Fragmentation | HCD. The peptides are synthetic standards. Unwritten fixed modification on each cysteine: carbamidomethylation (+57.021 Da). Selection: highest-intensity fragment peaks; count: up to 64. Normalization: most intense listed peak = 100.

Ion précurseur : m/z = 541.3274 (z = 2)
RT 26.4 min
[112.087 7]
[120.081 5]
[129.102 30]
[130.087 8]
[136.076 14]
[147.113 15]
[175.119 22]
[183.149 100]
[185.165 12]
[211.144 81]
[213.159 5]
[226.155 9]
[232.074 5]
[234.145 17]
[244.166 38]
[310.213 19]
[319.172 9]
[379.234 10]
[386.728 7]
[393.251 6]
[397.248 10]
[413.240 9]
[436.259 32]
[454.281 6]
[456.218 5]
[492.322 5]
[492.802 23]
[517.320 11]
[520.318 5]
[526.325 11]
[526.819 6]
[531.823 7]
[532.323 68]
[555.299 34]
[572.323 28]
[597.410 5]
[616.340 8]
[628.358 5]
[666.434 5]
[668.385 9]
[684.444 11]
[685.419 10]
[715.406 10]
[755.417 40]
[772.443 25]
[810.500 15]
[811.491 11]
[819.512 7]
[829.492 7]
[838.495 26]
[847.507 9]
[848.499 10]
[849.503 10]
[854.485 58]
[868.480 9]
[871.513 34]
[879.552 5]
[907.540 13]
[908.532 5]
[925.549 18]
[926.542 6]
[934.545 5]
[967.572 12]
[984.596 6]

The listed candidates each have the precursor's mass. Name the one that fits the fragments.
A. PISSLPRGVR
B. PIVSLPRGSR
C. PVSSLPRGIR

Answer: B
The counts of b and y ions that match are 7 for A, 13 for B and 4 for C.

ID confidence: confident, 99%
Matched peaks: [(175.119, "y1"), (319.172, "y3"), (572.323, "y5"), (772.443, "y7"), (386.728, "y7^2+"), (871.513, "y8"), (436.259, "y8^2+"), (984.596, "y9"), (492.802, "y9^2+"), (211.144, "b2"), (310.213, "b3"), (397.248, "b4"), (907.540, "b9"), (555.299, "y5-NH3"), (668.385, "y6-NH3"), (755.417, "y7-NH3"), (854.485, "y8-NH3"), (967.572, "y9-NH3"), (379.234, "b4-H2O"), (492.322, "b5-H2O"), (183.149, "a2"), (532.323, "p-H2O^2+"), (185.165, "internal-IV-CO"), (213.159, "internal-IV"), (454.281, "internal-SLPR"), (112.087, "immonium R-NH3")]